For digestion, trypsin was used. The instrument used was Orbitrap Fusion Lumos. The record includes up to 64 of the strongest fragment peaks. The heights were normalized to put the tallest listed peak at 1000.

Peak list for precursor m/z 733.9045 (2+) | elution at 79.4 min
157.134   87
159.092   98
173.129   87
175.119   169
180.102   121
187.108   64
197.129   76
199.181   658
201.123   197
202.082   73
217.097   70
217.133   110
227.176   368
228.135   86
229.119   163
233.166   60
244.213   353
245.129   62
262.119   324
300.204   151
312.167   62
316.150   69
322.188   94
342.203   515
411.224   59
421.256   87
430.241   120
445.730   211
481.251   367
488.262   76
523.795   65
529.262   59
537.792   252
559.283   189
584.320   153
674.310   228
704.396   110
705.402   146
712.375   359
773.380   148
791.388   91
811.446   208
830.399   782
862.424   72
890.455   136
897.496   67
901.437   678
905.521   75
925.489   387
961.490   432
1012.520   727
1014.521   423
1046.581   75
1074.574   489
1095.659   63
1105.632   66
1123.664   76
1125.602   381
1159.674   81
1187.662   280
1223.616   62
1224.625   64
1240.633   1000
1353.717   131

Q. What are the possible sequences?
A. ILDLSNVQYVFR
Chance of being right: 99%

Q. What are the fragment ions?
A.
- y1, 175.119
- y2, 322.188
- y3, 421.256
- y4, 584.320
- y5, 712.375
- y6, 811.446
- y7, 925.489
- y8, 1012.520
- y9, 1125.602
- y10, 1240.633
- y11, 1353.717
- b2, 227.176
- b3, 342.203
- y10-NH3, 1223.616
- a2, 199.181
- DLS internal, 316.150
- y10-NH3 isotope, 1224.625
Looks chimeric with: VM[Oxidation]SRPFGVALLIAGVDETGPR, 3+, precursor 734.40. Ions: y4 430.241, y5 559.283, y6 674.310, y7 773.380, b7 791.388, y8 830.399, b8 890.455, y9 901.437, b9 961.490, y10 1014.521, b10 1074.574, b11 1187.662